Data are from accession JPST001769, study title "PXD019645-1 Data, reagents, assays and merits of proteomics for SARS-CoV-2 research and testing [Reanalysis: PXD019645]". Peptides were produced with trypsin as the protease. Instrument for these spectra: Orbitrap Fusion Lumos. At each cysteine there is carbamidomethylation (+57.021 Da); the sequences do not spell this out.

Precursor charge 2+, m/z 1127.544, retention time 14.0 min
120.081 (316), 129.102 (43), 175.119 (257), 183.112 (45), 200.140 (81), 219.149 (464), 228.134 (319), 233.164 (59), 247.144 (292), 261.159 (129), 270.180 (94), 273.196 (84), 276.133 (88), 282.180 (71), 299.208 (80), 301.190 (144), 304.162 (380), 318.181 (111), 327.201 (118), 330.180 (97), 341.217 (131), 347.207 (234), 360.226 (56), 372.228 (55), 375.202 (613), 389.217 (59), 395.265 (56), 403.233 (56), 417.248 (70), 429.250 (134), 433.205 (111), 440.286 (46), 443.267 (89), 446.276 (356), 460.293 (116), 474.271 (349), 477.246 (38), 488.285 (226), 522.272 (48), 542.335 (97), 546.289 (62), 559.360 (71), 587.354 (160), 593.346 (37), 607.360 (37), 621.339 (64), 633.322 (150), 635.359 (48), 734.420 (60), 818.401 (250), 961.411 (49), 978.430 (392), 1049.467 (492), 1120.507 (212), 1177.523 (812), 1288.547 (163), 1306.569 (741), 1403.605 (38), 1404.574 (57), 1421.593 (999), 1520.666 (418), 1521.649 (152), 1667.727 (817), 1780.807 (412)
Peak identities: y1 +R at 175.119 | y2 +E at 304.162 | y3 +E at 433.205 | y4 +L at 546.289 | y5 +S at 633.322 | y7 +GQ at 818.401 | y8 +C at 978.430 | y9 +A at 1049.467 | y10 +A at 1120.507 | y11 +G at 1177.523 | y12 +E at 1306.569 | y13 +D at 1421.593 | y14 +V at 1520.666 | y15 +F at 1667.727 | y16 +I at 1780.807 | b2 +FV at 247.144 | b3 +A at 318.181 | b4 +G at 375.202 | b5 +V at 474.271 | b6 +I at 587.354 | b7 +F at 734.420 | y8-NH3 at 961.411 | y12-H2O at 1288.547 | y13-NH3 at 1404.574 | a2 at 219.149 | a4 at 347.207 | a5 at 446.276 | a6 at 559.360 | int. VAG at 228.134 | int. IF-CO at 233.164 | int. IF at 261.159 | int. GVI at 270.180 | int. VAGV at 327.201 | int. AGVI at 341.217 | int. VIF at 360.226 | int. GVIF at 417.248 | Imm-F at 120.081
Suggested sequence: FVAGVIFVDEGAACGQSLEER (confidence 99%)
PTMs: only the fixed ones | Calculated monoisotopic mass: 2253.0736 Da | Intensity explained: 84% | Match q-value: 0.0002 | Neutral mass: 2253.073 Da | Residues whose order the peaks leave open: F1-V2, G15-Q16